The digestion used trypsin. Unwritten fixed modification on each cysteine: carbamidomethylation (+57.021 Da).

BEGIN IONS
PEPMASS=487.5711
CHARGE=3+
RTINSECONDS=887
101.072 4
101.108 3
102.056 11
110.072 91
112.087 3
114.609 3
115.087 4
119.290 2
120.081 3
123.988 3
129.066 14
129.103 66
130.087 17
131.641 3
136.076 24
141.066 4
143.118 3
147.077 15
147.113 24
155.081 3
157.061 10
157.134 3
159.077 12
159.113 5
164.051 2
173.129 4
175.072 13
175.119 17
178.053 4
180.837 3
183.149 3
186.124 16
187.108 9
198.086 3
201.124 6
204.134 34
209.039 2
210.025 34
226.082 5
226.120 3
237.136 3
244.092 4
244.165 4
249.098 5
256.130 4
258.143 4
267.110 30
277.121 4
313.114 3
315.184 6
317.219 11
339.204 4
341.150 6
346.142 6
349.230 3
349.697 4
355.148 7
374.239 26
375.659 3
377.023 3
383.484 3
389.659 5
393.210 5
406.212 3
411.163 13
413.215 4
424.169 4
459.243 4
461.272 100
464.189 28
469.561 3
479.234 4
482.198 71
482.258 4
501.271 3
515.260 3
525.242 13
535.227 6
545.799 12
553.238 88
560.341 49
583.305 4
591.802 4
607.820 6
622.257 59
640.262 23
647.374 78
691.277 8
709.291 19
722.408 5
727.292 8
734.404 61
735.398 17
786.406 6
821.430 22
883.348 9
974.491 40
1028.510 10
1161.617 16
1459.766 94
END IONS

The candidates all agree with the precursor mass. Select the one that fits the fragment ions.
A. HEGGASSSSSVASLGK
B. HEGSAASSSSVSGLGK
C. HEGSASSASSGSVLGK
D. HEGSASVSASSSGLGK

B. b and y ion matches: 5 for A, 17 for B, 11 for C and 9 for D.

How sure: almost certain
Peak identities: 101.108 = immonium K; 102.056 = immonium E; 110.072 = immonium H; 129.103 = y1-H2O; 130.087 = y1-NH3; 141.066 = int(SA-H2O); 147.077 = int(SS-CO); 147.113 = y1; 157.061 = int(SS-H2O); 159.077 = int(SA); 159.113 = y3++; 175.072 = int(SS); 186.124 = y2-H2O; 187.108 = y2-NH3; 204.134 = y2; 249.098 = b2-H2O; 258.143 = int(SGL); 267.110 = b2; 277.121 = b6++; 315.184 = y7-H2O++; 317.219 = y3; 355.148 = b8-H2O++; 374.239 = y4; 411.163 = b4; 461.272 = y5; 464.189 = b5-H2O; 482.198 = b5; 525.242 = a6; 535.227 = b6-H2O; 553.238 = b6; 560.341 = y6; 622.257 = b7-H2O; 640.262 = b7; 647.374 = y7; 709.291 = b8-H2O; 727.292 = b8; 734.404 = y8; 821.430 = y9; 883.348 = b10-H2O